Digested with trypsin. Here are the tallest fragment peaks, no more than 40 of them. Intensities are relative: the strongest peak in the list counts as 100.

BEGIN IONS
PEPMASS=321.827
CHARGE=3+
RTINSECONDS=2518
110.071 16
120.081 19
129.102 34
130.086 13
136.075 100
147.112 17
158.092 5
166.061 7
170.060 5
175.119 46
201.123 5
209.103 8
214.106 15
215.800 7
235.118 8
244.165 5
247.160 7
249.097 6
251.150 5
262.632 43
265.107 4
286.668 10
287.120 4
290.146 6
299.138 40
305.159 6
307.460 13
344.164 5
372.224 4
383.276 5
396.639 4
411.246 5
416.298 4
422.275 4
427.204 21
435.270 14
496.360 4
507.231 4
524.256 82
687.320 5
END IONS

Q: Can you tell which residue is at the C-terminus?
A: Arginine [R].

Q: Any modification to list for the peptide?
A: No, nothing to report.

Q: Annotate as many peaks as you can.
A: y1 (175.119), y2 (290.146), y3 (427.204), y3^2+ (214.106), y4 (524.256), y4^2+ (262.632), y5 (687.320), y5^2+ (344.164), y1-NH3 (158.092), y4-NH3 (507.231), int PH (235.118), immonium H (110.071), immonium Y (136.075)

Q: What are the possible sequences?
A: IYYPHDR
ID confidence: 99%

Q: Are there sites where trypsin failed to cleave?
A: It has none.